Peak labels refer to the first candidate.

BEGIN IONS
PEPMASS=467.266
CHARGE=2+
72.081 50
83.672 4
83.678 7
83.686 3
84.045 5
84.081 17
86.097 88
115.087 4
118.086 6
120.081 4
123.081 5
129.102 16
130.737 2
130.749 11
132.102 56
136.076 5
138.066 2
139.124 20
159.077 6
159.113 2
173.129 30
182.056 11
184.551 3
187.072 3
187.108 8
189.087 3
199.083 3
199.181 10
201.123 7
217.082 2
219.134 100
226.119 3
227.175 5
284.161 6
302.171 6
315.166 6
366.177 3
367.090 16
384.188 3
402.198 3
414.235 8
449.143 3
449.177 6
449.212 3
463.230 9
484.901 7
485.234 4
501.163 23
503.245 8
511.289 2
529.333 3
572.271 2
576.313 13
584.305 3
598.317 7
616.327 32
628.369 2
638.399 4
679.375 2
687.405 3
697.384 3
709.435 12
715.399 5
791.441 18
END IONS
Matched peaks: 132.102 is y(1), 219.134 is y(2), 187.072 is b(2), 315.166 is b(3), 402.198 is b(4), 503.245 is b(5), 616.327 is b(6), 715.399 is b(7), 201.123 is y(2)-H2O, 384.188 is b(4)-H2O, 485.234 is b(5)-H2O, 598.317 is b(6)-H2O, 697.384 is b(7)-H2O, 159.077 is a(2), 687.405 is a(7), 159.113 is int. VS-CO, 187.108 is int. VS, 189.087 is int. ST, 284.161 is int. STI-H2O, 302.171 is int. STI, 72.081 is Imm-V, 84.081 is Imm-K-NH3, 86.097 is Imm-L/I
Plausible peptides: {"DAKSTIVSI": "98%"}
PTMs: none
Theoretical neutral mass: 932.5179 Da
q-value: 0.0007
Source protein: Protein disulfide-isomerase TMX3 (TMX3, Q96JJ7)
Taxon: Homo sapiens
Residues the ladder does not order: D1-A2

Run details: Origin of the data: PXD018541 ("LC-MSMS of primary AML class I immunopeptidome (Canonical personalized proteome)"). The sample was taken from Homo sapiens. Take into account that no protease digestion was applied to these peptides. Recorded on Q Exactive HF.